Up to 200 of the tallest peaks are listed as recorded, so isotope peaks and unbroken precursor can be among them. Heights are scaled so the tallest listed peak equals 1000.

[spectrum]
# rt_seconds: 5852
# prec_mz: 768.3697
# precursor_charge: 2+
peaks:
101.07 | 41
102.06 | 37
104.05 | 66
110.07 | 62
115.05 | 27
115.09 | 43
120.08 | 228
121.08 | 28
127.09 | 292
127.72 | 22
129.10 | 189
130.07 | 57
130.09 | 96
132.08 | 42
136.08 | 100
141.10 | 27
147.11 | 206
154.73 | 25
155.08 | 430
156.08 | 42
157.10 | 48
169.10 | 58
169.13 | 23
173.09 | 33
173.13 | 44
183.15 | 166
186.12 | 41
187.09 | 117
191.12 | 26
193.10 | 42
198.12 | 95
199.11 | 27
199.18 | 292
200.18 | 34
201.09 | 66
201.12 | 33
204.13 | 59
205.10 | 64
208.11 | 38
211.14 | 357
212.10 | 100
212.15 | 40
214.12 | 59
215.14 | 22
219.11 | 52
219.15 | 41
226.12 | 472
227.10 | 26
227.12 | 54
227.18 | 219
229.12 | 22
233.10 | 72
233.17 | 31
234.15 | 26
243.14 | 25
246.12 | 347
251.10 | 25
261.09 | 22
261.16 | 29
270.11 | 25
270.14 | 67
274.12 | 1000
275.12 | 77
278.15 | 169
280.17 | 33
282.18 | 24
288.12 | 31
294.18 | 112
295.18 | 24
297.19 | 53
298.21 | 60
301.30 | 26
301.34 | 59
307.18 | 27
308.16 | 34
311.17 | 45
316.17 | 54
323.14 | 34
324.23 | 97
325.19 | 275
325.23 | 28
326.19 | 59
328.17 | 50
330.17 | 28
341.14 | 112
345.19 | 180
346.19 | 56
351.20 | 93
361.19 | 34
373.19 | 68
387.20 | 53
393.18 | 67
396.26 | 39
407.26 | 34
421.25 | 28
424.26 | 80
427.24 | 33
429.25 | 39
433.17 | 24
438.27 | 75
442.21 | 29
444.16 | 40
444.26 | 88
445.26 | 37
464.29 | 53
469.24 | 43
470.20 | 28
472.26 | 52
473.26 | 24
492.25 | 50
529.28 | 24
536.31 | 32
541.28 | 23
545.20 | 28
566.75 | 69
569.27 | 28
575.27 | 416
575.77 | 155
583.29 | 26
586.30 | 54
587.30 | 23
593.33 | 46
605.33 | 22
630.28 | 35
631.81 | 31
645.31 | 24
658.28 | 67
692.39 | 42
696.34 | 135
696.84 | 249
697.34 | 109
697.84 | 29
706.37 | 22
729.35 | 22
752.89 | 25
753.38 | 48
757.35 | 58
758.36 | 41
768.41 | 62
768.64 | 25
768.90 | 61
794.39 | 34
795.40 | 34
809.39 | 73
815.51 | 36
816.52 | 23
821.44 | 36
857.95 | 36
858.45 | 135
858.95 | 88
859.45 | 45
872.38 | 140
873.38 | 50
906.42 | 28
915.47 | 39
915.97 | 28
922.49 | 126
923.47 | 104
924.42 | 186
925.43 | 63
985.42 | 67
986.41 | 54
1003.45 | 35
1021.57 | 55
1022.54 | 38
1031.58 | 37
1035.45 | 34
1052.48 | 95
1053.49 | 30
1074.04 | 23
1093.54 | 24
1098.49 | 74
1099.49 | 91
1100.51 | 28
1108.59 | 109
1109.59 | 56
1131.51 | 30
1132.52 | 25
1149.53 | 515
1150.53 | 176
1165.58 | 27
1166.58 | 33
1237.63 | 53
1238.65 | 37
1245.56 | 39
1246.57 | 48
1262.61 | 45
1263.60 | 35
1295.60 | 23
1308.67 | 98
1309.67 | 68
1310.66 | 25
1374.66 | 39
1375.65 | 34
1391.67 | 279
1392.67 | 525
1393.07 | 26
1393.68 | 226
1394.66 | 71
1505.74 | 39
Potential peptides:
- SWLPQDCTLVDMK - high
Modifications: none
Chemical formula: C67H106N16O21S2
Monoisotopic mass: 1534.7160 Da
Precursor error: +5.8 ppm
Explained intensity: 29%
Cleavages seen: 11 of 12
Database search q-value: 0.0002
Source protein: Bifunctional phosphoribosylaminoimidazole carboxylase/phosphoribosylaminoimidazole succinocarboxamide synthetase (Paics, Q9DCL9)
Precursor neutral mass: 1534.725 Da
Stretches of unproven order: S1-W2
Marked peaks:
mz,ion
147.11,y1
278.15,y2
393.18,y3
492.25,y4
605.33,y5
706.37,y6
809.39,y7
924.42,y8
1052.48,y9
1149.53,y10
575.27,y10^2
1262.61,y11
631.81,y11^2
274.12,b2
387.20,b3
129.10,y1-H2O
130.09,y1-NH3
1035.45,y9-NH3
1131.51,y10-H2O
566.75,y10-NH3^2
246.12,a2
341.14,internal PQD
433.17,internal DCTL
444.16,internal PQDC
545.20,internal PQDCT
658.28,internal PQDCTL
101.07,imm Q
104.05,imm M
275.12,b2 M+1
575.77,y10^2 M+1
925.43,y8 M+1
1132.52,y10-H2O M+1
1150.53,y10 M+1
1263.60,y11 M+1
Looks chimeric with: LLAESVTEVEIFGK (2+, m/z 767.92): y2 204.13, b2 227.18, b3 298.21, y3 351.20, y4 464.29, y5 593.33, y6 692.39, y7 821.44, y8 922.49, y10 1108.59, y11 1237.63, y12 1308.67

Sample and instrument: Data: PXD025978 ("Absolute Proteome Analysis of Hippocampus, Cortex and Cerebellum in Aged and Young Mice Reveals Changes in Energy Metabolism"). Sample species: Mus musculus. Conditions of this sample: strain: C57BL/10J; extract: SDS lysate, MED FASP LysC and trypsin digest. The digestion used trypsin. Instrument: Q Exactive HF; fragmentation: HCD.